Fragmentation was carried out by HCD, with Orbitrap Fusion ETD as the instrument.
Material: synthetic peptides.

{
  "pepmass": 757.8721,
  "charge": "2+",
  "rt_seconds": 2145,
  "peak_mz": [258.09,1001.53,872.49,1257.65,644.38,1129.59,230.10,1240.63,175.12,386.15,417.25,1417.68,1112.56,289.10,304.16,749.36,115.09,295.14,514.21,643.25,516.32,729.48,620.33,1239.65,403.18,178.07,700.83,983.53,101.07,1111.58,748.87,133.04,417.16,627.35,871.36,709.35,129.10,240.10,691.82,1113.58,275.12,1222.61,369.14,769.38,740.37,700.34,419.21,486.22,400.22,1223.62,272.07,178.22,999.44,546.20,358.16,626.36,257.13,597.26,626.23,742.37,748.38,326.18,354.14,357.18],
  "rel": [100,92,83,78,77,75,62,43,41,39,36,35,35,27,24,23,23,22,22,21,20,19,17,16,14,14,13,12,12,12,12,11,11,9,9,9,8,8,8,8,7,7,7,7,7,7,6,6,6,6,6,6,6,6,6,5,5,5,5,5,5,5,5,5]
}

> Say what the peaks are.
175.12 -> y1 +R; 304.16 -> y2 +E; 417.25 -> y3 +L; 644.38 -> y5 +QV; 872.49 -> y7 +LD; 1001.53 -> y8 +E; 1129.59 -> y9 +Q; 1257.65 -> y10 +Q; 1417.68 -> y11 +C[+57.0215]; 709.35 -> y11^2; 258.09 -> b2 +PC[+57.0215]; 386.15 -> b3 +Q; 514.21 -> b4 +Q; 643.25 -> b5 +E; 871.36 -> b7 +LD; 400.22 -> y3-NH3; 626.36 -> y5-H2O; 627.35 -> y5-NH3; 742.37 -> y6-NH3; 983.53 -> y8-H2O; 1111.58 -> y9-H2O; 1112.56 -> y9-NH3; 1239.65 -> y10-H2O; 1240.63 -> y10-NH3; 620.33 -> y10-H2O^2; 700.34 -> y11-H2O^2; 700.83 -> y11-NH3^2; 626.23 -> b5-NH3; 230.10 -> a2; 358.16 -> a3; 486.22 -> a4; 748.87 -> parent-H2O^2; 749.36 -> parent-NH3^2; 257.13 -> int. QQ; 289.10 -> int. C[+57.0215]Q; 357.18 -> int. LDQ; 417.16 -> int. C[+57.0215]QQ; 546.20 -> int. C[+57.0215]QQE; 101.07 -> immonium Q; 133.04 -> immonium C(cam); 1113.58 -> y9-NH3 isotope

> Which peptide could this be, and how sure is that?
{"PC[+57.0215]QQELDQVLER": "99%"}

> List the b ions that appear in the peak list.
b2, b3, b4, b5 and b7.